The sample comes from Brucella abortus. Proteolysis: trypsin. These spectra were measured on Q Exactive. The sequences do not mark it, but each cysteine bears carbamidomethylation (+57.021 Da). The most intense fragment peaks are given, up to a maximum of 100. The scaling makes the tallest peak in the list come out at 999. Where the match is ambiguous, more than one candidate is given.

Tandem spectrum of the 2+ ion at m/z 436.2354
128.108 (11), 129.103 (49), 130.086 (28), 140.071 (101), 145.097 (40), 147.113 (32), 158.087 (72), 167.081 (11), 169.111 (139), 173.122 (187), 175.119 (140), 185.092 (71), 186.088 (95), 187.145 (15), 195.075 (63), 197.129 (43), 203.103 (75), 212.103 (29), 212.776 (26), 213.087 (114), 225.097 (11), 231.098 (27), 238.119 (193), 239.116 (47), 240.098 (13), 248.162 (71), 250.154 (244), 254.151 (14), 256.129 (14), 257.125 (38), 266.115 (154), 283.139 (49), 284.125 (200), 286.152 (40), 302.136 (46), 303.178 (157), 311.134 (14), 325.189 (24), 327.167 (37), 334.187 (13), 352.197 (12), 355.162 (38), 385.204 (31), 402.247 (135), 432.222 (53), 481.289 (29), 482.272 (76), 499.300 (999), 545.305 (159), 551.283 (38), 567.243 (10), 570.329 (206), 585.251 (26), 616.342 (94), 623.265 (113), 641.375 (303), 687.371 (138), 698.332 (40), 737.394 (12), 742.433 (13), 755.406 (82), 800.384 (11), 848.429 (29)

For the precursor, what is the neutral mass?
870.456 Da, obtained as 2 × (m/z − 1.00728).

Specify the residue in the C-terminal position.
The residue is arginine (R).

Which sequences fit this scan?
ETAAPVGAR
Confidence in the match: 99%
Other contenders: -

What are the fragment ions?
175.12 y1 +R; 303.18 y3 +GA; 402.25 y4 +V; 499.30 y5 +P; 250.15 y5++; 641.38 y7 +AA; 231.10 b2 +ET; 302.14 b3 +A; 286.15 y3-NH3; 482.27 y5-NH3; 213.09 b2-H2O; 284.13 b3-H2O; 355.16 b4-H2O; 551.28 b6-H2O; 203.10 a2; 197.13 PV internal; 254.15 PVG internal; 325.19 APVG internal

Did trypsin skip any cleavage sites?
None were missed.

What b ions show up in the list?
b2 and b3.

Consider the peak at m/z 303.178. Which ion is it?
The ion observed at m/z 303.178 is y3. It represents the last 3 residues (GAR), charge 1+.